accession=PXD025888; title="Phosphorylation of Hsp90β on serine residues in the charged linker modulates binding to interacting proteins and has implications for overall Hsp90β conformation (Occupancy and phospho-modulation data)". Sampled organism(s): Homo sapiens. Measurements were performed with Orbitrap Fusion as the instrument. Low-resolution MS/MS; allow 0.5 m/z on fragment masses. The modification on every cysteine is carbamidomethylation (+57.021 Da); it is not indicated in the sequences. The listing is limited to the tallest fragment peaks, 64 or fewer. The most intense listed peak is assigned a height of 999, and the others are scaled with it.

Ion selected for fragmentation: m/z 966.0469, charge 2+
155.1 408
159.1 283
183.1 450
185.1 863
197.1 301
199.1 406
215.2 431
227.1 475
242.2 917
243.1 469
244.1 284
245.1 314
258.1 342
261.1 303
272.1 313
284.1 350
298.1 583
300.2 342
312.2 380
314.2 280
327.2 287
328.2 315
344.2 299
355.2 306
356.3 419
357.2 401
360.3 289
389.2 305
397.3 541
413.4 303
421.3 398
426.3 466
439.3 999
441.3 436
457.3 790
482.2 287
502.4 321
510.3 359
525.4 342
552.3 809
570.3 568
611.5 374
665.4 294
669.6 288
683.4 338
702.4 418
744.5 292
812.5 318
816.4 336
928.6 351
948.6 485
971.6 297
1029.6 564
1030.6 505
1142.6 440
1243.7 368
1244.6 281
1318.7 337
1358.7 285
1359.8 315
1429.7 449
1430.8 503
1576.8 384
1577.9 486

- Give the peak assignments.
  185.1	y1 +R(+10.01)
426.3	y4 +GIA
702.4	y6 +FE
928.6	y8 +LL
1029.6	y9 +T
1142.6	y10 +L
1243.7	y11 +T
1358.7	y12 +D
1429.7	y13 +A
1576.8	y14 +F
242.2	b3 +AAV
355.2	b4 +I
502.4	b5 +F
327.2	a4
1244.6	y11 isotope
1430.8	y13 isotope

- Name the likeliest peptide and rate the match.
  AAVIFADTLTLLFEGIAR(+10.01)
Assignment confidence: near certain

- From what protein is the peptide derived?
  Conserved oligomeric Golgi complex subunit 4 (COG4, Q9H9E3), residues 264 to 281.

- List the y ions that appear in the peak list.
  y1, y4, y6, y8, y9, y10, y11, y12, y13 and y14.